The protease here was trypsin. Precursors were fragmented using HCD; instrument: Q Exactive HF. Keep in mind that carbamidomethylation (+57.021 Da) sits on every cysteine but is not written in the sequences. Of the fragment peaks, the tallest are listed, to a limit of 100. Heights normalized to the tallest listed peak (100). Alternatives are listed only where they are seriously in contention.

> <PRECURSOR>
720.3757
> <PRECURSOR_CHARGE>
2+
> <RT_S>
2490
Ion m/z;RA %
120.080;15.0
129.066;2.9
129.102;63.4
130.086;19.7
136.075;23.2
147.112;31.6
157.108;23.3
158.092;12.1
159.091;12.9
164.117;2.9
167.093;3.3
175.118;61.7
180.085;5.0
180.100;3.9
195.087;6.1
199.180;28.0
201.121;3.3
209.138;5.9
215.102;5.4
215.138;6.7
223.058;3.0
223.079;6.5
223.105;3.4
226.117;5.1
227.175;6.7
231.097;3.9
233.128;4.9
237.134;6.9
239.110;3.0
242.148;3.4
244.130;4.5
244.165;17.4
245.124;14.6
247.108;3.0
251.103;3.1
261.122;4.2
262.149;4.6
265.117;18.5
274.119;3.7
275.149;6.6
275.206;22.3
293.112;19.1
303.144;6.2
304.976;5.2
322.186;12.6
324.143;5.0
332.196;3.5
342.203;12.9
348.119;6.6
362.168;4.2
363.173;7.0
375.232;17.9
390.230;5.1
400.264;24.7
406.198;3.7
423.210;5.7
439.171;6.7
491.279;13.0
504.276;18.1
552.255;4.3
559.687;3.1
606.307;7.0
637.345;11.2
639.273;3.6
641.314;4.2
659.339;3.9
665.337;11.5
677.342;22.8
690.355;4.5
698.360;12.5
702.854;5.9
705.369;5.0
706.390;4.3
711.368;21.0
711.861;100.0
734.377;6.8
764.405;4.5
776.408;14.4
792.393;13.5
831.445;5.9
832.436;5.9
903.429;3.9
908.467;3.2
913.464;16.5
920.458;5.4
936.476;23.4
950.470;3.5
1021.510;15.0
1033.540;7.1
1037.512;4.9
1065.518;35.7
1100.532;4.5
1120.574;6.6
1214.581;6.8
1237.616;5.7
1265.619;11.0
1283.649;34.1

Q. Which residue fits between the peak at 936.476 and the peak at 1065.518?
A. Difference 129.042, in line with glutamate (E) (residue mass 129.043).

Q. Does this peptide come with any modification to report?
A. No reportable modification.

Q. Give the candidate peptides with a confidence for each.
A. RYVSSLTEEISR
Probability: 0.99

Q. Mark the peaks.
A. 136.075 Y immonium; 157.108 y1-H2O; 158.092 y1-NH3; 175.118 y1; 245.124 y2-NH3; 262.149 y2; 303.144 b2-NH3; 375.232 y3; 504.276 y4; 706.390 b6; 711.368 prec-H2O 2+; 711.861 prec-NH3 2+; 734.377 y6; 936.476 b8; 1021.510 y9; 1065.518 b9; 1120.574 y10; 1265.619 b11; 1283.649 y11

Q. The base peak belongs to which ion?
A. The peak at m/z 711.861 belongs to prec-NH3 2+, i.e. the whole peptide after loss of ammonia.

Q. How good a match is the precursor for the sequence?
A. The deviation from the calculated m/z of 720.3781 is -3.3 ppm.

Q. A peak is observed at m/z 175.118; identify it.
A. It is y1 at m/z 175.118: the last residue (R), charge 1+.

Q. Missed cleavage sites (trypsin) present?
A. The sequence shows 1: after R1.